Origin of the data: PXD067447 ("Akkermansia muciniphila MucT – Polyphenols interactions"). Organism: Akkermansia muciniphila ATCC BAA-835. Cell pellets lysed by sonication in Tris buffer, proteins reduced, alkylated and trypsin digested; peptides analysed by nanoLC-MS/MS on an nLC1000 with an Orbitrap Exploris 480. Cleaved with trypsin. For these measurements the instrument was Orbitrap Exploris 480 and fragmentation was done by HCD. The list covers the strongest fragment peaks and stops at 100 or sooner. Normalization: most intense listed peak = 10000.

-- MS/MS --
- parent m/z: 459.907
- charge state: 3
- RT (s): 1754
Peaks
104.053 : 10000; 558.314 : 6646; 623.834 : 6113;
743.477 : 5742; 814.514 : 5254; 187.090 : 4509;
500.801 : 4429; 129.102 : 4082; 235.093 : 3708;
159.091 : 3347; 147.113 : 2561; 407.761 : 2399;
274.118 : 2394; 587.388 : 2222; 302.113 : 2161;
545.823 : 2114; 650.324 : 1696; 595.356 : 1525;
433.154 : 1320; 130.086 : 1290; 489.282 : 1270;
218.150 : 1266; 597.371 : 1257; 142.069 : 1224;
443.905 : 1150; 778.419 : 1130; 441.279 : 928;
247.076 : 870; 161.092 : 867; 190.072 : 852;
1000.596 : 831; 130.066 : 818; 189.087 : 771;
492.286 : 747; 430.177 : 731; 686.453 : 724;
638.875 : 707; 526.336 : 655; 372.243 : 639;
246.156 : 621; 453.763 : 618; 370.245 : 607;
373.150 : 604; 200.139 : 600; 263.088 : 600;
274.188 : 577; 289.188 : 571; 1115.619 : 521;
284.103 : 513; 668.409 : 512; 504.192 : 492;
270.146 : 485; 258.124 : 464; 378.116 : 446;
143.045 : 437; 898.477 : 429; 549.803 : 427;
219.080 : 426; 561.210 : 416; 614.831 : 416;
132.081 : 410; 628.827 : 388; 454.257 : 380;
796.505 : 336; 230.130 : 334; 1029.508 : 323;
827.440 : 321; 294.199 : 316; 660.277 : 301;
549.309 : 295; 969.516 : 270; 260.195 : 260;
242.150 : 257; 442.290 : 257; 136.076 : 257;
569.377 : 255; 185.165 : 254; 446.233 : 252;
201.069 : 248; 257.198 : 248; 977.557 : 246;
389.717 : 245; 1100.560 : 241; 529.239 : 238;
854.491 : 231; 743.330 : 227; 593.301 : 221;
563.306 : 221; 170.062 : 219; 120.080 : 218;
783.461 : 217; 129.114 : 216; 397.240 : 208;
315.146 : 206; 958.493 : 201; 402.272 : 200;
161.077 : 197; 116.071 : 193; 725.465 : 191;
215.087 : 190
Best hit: MMDWAGVKGLAAK
Conf.: 0.99
Mods: none | Calculated monoisotopic mass: 1376.6945 Da | Share of listed intensity explained: 68% | Taxon: Akkermansia muciniphila
Peaks accounted for: Imm-M at 104.05, y11^2+ at 558.31, y12^2+ at 623.83, y8 at 743.48, y9 at 814.51, y10^2+ at 500.80, y1-H2O at 129.10, a2 at 235.09, Imm-W at 159.09, y1 at 147.11, y9^2+ at 407.76, DW-CO internal at 274.12, y6 at 587.39, DW internal at 302.11, MDW internal at 433.15, y1-NH3 at 130.09, y2 at 218.15, MD internal at 247.08, y10 at 1000.60, y10-NH3^2+ at 492.29, y7 at 686.45, y8^2+ at 372.24, KGLA internal at 370.25, DWA internal at 373.15, y2-H2O at 200.14, b2 at 263.09, y3 at 289.19, y11 at 1115.62, MDWA internal at 504.19, WA internal at 258.12, b3 at 378.12, y11-NH3^2+ at 549.80, MD-CO internal at 219.08, y12-H2O^2+ at 614.83, WA-CO internal at 230.13, y6^2+ at 294.20, y11-H2O^2+ at 549.31, GLA internal at 242.15, WAG internal at 315.15, y4 at 402.27